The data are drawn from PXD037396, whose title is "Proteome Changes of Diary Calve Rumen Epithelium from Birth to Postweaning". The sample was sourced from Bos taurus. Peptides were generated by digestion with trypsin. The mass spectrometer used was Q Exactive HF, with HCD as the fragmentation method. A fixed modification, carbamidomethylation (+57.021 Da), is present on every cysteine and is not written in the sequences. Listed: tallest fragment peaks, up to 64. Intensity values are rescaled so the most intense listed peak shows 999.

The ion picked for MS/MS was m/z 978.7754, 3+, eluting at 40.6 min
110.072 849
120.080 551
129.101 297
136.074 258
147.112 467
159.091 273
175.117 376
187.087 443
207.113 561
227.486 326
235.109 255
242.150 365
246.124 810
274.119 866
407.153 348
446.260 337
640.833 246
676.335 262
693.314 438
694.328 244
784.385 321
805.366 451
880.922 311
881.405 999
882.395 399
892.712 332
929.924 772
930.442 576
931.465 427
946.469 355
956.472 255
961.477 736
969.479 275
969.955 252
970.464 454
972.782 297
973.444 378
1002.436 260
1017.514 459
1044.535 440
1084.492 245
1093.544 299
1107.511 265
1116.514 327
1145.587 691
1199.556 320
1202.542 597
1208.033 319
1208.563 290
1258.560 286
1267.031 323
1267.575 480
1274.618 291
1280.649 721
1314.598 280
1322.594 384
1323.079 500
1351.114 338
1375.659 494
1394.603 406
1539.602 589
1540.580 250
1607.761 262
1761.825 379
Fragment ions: 274.119: b3-H2O+, 110.072: Imm-H, 1145.587: y10+, 1539.602: b13+, 207.113: a2+, 120.080: Imm-F, 147.112: y1+, 970.464: y16-NH3++ iso1, 1044.535: y9+, 931.465: y8+, 1394.603: b24++, 407.153: b4+, 446.260: y4+, 784.385: y7+, 1199.556: y20-NH3++, 1208.033: y20++, 972.782: parent-H2O+++, 129.101: y1-H2O+, 969.479: y16-H2O++, 1002.436: b17++, 235.109: b2+, 969.955: y16-NH3++, 1084.492: y18-NH3++
Possible identities:
1. FSGDLDDQTCREDLHTLFSNHGEIK 0.90
Modified residues: only the fixed ones
Chemical formula: C124H188N36O45S
Monoisotopic mass: 2933.3250 Da
Share of listed intensity explained: 37%
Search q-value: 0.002
From protein: Lupus La protein homolog (SSB, P10881)
Residues: 236-260
Species: Bos taurus
Precursor neutral mass: 2933.304 Da
Order taken from the database: F1-S2, G3-D4, D6-D13, L14-H15, S19-H21, G22-I24